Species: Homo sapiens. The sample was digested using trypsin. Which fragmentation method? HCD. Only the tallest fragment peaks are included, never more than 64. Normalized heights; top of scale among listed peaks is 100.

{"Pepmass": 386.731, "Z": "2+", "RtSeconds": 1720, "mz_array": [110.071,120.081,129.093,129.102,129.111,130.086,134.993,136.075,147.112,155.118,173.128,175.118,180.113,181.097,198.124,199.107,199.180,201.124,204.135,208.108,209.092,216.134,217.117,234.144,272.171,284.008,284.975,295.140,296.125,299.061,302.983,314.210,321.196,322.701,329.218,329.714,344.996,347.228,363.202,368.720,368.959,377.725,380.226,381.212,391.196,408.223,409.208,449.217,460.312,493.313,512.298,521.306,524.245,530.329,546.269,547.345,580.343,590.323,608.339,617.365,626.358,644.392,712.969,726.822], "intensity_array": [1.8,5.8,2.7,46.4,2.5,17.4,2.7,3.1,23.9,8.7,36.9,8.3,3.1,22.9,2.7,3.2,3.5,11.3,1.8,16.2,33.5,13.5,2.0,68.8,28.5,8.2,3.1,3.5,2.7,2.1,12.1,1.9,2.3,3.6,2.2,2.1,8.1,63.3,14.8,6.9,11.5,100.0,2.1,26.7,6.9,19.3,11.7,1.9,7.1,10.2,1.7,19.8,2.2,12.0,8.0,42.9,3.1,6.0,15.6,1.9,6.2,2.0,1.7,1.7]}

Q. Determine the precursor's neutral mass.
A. Taking the proton mass 1.00728 off the m/z and then multiplying by 2 gives 771.447 Da.

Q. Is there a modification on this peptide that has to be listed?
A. No modifications to list.

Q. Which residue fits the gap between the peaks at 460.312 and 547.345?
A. The gap comes to 87.033. The residue that fits is serine (S), residue mass 87.032.

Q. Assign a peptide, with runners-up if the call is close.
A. QPSILSK
Certainty: 99%
Alternatives: nothing close

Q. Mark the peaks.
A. [(147.112, "y1"), (234.144, "y2"), (347.228, "y3"), (460.312, "y4"), (547.345, "y5"), (644.392, "y6"), (322.701, "y6²⁺"), (129.102, "y1-H2O"), (130.086, "y1-NH3"), (216.134, "y2-H2O"), (217.117, "y2-NH3"), (329.218, "y3-H2O"), (208.108, "b2-H2O"), (209.092, "b2-NH3"), (295.140, "b3-H2O"), (296.125, "b3-NH3"), (408.223, "b4-H2O"), (409.208, "b4-NH3"), (521.306, "b5-H2O"), (608.339, "b6-H2O"), (198.124, "a2"), (377.725, "parent-H2O²⁺"), (173.128, "int SI-CO"), (201.124, "int SI")]

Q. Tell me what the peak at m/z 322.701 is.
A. The ion y6²⁺ gives the peak at m/z 322.701; it corresponds to the last 6 residues (PSILSK), charge 2+.